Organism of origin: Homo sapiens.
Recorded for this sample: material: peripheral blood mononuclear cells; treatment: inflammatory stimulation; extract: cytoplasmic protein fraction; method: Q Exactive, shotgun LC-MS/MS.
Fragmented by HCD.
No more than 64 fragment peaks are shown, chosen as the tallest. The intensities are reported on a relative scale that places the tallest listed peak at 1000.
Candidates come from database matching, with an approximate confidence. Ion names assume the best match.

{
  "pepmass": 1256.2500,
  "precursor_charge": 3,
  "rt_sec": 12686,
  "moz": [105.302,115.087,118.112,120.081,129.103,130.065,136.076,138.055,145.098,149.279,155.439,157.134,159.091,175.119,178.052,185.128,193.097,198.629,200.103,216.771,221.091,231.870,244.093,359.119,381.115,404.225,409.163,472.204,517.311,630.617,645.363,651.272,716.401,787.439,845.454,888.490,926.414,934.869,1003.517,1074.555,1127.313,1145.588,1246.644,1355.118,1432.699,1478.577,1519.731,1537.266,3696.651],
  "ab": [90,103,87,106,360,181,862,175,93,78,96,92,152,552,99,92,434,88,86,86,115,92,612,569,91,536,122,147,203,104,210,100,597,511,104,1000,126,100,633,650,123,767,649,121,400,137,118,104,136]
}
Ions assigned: immonium Y at 136.076 | int(IA-CO) at 157.134 | immonium W at 159.091 | y1 at 175.119 | int(IA) at 185.128 | a2 at 193.097 | int(AQ) at 200.103 | b2 at 221.091 | int(DQ) at 244.093 | int(DQD) at 359.119 | y3 at 404.225 | int(LNED) at 472.204 | y4 at 517.311 | y5 at 645.363 | y6 at 716.401 | y7 at 787.439 | y8 at 888.490 | y9 at 1003.517 | y10 at 1074.555 | y11 at 1145.588 | y12 at 1246.644 | y13 at 1432.699 | y14 at 1519.731
Shortlist:
1. GYDQDAYDGKDYIALNEDLSSWTAADTAAQITQR with an M+1 precursor | fairly confident, 90%
PTMs: none
Chemical formula: C162H241N43O61
Calculated mass: 3764.7078 Da
Matched intensity: 76%
Precursor neutral mass: 3765.728 Da (M+1 peak)